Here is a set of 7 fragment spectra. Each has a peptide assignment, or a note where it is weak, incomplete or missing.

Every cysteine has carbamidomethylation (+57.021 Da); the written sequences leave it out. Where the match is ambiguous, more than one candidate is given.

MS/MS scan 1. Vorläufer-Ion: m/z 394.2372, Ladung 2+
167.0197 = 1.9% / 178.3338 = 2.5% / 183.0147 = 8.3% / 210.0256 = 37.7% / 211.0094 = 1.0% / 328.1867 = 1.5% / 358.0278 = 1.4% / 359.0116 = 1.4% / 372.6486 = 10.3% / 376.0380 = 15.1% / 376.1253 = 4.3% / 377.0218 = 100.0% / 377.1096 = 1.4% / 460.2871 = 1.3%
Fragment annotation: {"b3": 328.1867, "y4": 460.2871}
Top hit: DLVVSVR (tentative)

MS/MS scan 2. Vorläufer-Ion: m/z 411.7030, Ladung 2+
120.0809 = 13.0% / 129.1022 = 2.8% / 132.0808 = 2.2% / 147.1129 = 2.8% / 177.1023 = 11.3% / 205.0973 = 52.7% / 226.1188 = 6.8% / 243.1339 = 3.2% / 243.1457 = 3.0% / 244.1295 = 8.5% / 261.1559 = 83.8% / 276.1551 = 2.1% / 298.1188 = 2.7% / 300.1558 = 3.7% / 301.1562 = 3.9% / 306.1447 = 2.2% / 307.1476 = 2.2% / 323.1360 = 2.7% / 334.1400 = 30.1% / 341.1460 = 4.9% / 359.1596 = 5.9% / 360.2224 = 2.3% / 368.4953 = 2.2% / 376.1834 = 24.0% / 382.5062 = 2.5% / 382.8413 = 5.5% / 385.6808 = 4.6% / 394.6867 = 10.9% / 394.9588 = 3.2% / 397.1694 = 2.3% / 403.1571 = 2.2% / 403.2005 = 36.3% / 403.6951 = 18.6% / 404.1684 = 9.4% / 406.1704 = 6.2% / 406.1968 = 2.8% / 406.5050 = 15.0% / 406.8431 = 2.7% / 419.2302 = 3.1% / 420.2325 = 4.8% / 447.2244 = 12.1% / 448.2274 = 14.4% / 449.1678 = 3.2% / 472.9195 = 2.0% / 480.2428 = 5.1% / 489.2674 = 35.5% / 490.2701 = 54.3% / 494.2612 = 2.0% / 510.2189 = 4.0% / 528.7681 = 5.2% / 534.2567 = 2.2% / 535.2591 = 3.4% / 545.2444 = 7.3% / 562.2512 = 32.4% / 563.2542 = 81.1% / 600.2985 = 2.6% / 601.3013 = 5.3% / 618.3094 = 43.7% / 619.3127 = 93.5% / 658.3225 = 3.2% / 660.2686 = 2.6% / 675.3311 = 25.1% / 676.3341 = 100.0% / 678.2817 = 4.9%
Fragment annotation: {"y2": 261.1559, "b2": 205.0973, "y5": 618.3094, "y4": 489.2674, "b5": 562.2512, "b3": 334.1400, "y6": 675.3311, "y3": 376.1834, "immonium F": 120.0809, "b4": 447.2244, "a2": 177.1023, "y2-NH3": 244.1295, "y3-NH3": 359.1596, "int GEL": 300.1558, "int EL": 243.1339, "a4": 419.2302, "y2-H2O": 243.1457, "y1": 147.1129, "y1-H2O": 129.1022, "y5-H2O": 600.2985, "a3": 306.1447, "a5": 534.2567}
Top hit: FGELDNK (firm)

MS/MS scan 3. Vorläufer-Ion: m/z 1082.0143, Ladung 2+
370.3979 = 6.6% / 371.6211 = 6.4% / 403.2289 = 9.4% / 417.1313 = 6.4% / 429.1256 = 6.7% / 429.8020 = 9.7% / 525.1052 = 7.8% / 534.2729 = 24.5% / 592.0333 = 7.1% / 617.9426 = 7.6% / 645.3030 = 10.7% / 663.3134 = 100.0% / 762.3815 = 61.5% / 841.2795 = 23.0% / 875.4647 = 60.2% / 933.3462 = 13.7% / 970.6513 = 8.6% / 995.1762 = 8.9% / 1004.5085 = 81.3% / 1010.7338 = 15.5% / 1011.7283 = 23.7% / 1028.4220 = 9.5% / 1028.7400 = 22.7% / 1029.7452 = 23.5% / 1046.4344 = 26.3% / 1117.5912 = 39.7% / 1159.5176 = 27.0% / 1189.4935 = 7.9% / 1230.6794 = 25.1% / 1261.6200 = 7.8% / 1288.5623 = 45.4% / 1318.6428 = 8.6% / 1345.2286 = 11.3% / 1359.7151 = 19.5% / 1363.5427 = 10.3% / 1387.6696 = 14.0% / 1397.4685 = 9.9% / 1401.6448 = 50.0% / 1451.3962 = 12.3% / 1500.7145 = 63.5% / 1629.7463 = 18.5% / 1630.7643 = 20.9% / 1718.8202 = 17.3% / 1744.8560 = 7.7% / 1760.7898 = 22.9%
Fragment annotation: {"y5": 663.3134, "y8": 1004.5085, "b13": 1500.7145, "y6": 762.3815, "y7": 875.4647, "b12": 1401.6448, "b11": 1288.5623, "y9": 1117.5912, "b10": 1159.5176, "b9": 1046.4344, "y10": 1230.6794, "y4": 534.2729, "b15": 1760.7898, "y11": 1359.7151, "b14": 1629.7463, "y14": 1718.8202, "b8": 933.3462, "y5-H2O": 645.3030, "b9-H2O": 1028.4220, "y3": 403.2289}
Top hit: VDMVDDEELLELVEMEVR (firm)

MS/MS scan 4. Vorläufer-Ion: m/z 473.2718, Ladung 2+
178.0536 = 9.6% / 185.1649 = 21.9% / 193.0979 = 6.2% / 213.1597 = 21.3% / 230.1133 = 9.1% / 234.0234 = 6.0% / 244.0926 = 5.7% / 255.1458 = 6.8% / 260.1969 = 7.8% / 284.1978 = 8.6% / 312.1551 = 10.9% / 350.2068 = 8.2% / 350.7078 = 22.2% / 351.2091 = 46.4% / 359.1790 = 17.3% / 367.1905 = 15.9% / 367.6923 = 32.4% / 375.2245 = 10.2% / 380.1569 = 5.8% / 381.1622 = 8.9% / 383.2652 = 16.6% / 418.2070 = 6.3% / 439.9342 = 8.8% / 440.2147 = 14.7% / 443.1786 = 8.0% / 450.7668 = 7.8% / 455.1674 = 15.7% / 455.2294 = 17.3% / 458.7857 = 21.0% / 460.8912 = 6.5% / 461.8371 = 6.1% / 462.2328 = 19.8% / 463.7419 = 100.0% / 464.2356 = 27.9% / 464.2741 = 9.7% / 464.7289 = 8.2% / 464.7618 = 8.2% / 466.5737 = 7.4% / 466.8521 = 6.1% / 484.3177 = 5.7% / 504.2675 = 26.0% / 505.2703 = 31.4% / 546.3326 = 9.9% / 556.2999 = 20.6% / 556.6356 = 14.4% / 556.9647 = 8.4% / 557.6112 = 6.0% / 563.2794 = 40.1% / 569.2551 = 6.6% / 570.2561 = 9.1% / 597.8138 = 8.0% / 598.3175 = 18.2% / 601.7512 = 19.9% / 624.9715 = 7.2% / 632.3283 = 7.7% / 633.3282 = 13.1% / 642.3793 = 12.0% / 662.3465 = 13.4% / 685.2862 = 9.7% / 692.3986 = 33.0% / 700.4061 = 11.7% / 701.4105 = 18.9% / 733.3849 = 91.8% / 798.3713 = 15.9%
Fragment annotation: {"y8": 733.3849, "y6": 563.2794, "a2": 185.1649, "b2": 213.1597, "y5": 462.2328, "b4": 383.2652, "y7": 662.3465, "b3": 284.1978, "p-NH3++": 464.7618, "b5": 484.3177}
Top hit: VIAVTGSNGK (good)

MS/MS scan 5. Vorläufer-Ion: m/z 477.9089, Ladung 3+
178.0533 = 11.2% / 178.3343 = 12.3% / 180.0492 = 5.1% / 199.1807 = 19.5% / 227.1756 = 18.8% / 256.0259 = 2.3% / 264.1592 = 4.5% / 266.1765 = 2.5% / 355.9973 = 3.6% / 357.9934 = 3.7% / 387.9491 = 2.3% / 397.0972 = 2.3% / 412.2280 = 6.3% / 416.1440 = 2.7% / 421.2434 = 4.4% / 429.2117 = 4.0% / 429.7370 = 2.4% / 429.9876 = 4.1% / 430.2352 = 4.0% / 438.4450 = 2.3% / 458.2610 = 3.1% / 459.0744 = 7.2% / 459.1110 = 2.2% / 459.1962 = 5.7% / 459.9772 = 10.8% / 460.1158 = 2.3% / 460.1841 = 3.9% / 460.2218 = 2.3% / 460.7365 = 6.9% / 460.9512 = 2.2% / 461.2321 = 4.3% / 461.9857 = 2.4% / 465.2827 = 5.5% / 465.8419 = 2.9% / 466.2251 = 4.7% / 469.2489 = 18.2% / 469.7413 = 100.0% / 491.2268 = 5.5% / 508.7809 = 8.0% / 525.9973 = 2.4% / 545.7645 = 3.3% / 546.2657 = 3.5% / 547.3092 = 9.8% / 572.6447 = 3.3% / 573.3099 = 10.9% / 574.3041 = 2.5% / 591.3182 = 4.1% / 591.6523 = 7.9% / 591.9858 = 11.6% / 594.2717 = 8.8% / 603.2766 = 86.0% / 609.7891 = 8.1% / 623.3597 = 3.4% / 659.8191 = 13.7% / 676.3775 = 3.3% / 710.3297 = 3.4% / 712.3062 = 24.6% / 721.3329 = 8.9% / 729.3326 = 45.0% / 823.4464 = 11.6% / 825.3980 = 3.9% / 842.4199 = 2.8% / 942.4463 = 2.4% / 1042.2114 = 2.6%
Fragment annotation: {"y10++": 603.2766, "a2": 199.1807, "b2": 227.1756, "y11++": 659.8191, "y5": 547.3092, "y10-H2O++": 594.2717, "y7": 825.3980, "y9++ M+1": 546.2657, "y9++": 545.7645, "y4-H2O": 458.2610}
Top hit: LIDHQDYAESLK (good)

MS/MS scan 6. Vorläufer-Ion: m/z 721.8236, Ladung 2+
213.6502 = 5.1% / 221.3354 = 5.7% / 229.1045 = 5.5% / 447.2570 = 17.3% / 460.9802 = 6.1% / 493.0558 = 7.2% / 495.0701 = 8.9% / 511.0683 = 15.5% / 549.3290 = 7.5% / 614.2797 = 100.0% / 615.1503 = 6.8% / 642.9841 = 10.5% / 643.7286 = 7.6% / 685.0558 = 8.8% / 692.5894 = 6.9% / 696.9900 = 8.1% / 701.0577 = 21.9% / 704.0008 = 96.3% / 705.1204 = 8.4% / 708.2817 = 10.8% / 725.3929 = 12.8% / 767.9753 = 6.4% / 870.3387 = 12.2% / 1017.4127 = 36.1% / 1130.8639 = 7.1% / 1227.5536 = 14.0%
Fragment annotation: {"y11++": 614.2797, "y9": 1017.4127, "y11": 1227.5536, "y8": 870.3387}
Top hit: TNPIFMM(ox)SDSGAR (tentative); or TNPIFM(ox)MSDSGAR (speculative)
Too few site-determining ions to place the modification firmly.

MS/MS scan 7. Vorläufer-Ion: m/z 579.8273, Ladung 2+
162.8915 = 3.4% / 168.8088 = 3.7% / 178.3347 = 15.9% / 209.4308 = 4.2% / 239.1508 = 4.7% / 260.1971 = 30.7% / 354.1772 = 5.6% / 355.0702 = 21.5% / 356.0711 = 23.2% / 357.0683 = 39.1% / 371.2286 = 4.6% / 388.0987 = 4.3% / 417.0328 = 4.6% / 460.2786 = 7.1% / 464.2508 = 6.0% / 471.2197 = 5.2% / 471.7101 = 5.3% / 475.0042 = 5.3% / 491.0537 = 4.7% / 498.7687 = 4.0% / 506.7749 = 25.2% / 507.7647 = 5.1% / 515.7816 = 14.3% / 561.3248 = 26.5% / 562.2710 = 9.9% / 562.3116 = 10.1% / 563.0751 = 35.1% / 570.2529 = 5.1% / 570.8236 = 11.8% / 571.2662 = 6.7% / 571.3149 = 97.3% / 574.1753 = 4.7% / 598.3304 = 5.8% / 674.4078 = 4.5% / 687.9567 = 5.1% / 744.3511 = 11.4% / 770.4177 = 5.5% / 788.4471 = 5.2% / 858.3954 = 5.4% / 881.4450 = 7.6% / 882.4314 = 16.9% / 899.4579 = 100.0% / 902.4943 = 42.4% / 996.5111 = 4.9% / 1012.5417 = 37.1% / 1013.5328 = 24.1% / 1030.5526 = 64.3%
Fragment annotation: {"b8": 899.4579, "p-NH3++": 571.3149, "y9": 1030.5526, "y8": 902.4943, "b9": 1012.5417, "y2": 260.1971, "y5": 561.3248, "b9++": 506.7749, "y9-NH3": 1013.5328, "b8-NH3": 882.4314, "y9++": 515.7816, "p-H2O++": 570.8236, "b8-H2O": 881.4450, "y4": 460.2786, "b5": 598.3304, "b3-NH3": 354.1772, "b7": 770.4177, "y7": 788.4471, "b2-H2O": 239.1508, "y3-H2O": 371.2286, "y6": 674.4078}
Top hit: KQNNITAEIK (firm)

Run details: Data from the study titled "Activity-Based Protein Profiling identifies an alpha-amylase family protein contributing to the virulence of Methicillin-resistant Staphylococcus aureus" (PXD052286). Derived from Staphylococcus aureus. Live cells labelled with biotinylated probes (2 µM) or DMSO, lysed in RIPA, streptavidin enrichment, on-bead trypsin digestion, C18 cleanup; nanoLC C18 60 min gradient, Orbitrap Exploris 480 DDA Top20; Proteome Discoverer 2.5. Digestion of the proteins employed trypsin. Spectra were acquired by CID fragmentation.